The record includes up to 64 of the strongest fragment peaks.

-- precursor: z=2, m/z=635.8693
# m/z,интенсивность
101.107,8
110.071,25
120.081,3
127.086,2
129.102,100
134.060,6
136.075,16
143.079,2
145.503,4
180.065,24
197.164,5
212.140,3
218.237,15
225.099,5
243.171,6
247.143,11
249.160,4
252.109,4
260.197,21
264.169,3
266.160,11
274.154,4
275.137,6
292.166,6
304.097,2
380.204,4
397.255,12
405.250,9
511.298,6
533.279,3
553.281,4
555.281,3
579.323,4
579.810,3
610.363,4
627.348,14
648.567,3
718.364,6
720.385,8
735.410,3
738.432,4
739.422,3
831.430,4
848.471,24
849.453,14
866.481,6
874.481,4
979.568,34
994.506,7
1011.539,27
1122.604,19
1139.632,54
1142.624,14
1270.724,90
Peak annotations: 260.197 y2+ | 397.255 y3+ | 511.298 y4+ | 610.363 y5+ | 738.432 y6+ | 866.481 y7+ | 979.568 y8+ | 1142.624 y9+ | 292.166 b2+ | 405.250 b3+ | 874.481 b7+ | 1011.539 b8+ | 1139.632 b9+ | 243.171 y2-NH3+ | 849.453 y7-NH3+ | 274.154 b2-H2O+ | 275.137 b2-NH3+ | 994.506 b8-NH3+ | 1122.604 b9-NH3+ | 101.107 a1+ | 264.169 a2+ | 627.348 parent-NH3++ | 1270.724 parent+ | 252.109 NH internal | 266.160 HK internal | 380.204 NHK internal | 110.071 immonium H | 136.075 immonium Y
Interpretation: KYLQQVNHKL
Reliability: 0.99
PTMs: none | Share of listed intensity explained: 63% | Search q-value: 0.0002 | Species: Homo sapiens

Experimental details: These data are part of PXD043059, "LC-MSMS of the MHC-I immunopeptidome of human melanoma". The sample originates from Homo sapiens. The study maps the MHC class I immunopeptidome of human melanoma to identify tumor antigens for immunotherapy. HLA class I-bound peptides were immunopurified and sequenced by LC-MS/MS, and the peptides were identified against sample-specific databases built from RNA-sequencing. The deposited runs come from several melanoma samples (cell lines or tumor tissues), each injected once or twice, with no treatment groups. Experimental condition: extract: MHC class I immunoprecipitated peptides. Protease digestion: not performed. For these measurements the instrument was orbitrap.